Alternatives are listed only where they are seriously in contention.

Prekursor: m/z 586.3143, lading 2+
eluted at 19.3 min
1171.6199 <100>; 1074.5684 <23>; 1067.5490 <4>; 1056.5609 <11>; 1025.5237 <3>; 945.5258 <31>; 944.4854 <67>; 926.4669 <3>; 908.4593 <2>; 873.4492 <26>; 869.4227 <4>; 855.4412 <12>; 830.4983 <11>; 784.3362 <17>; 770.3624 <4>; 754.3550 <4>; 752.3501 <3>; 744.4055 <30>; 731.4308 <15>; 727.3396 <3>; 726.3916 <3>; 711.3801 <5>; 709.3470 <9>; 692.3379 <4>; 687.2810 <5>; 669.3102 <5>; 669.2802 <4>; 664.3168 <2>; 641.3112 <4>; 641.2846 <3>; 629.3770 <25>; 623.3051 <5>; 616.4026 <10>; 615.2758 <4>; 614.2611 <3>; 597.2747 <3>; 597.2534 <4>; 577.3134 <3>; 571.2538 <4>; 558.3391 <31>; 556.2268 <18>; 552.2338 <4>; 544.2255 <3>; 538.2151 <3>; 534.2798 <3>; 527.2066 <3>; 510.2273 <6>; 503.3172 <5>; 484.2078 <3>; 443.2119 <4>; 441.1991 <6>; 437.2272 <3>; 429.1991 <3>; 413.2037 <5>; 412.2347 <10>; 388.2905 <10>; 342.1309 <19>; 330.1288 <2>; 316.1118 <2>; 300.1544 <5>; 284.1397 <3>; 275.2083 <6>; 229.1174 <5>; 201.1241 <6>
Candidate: PEDVDLDLKK [99%]
Modifications: none
Precursor mass error: +0.7 ppm
Matched intensity: 48%
Bond coverage: 9 of 9
From protein: LIM domain and actin-binding protein 1 (Lima1, Q9ERG0)
Measured neutral mass: 1170.614 Da
Specificity: one end was not made by the enzyme
Stretches of unproven order: none
Ion assignments: y2 (275.2083); internal DVD (330.1288); b3 (342.1309); y3 (388.2905); a4 (413.2037); b4 (441.1991); internal DVDL (443.2119); y4 (503.3172); b5-H2O (538.2151); b5 (556.2268); prec-H2O++ (577.3134); y5 (616.4026); a6 (641.3112); b6 (669.3102); y6 (731.4308); b7 (784.3362); y7 (830.4983); y8 (945.5258); b9 (1025.5237); y9-H2O (1056.5609); y9 (1074.5684); prec (1171.6199)

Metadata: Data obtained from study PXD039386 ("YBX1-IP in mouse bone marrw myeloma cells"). Organism of origin: Mus musculus. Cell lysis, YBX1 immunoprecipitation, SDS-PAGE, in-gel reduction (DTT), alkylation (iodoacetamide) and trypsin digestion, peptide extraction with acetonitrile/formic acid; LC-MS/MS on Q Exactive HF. The sample: material: bone marrow myeloma cells; treatment: immunoprecipitation with anti-YBX1 antibody; extract: YBX1 immunoprecipitate, in-gel trypsin digest. Proteins were digested with trypsin. Acquisition: CID on Q Exactive HF.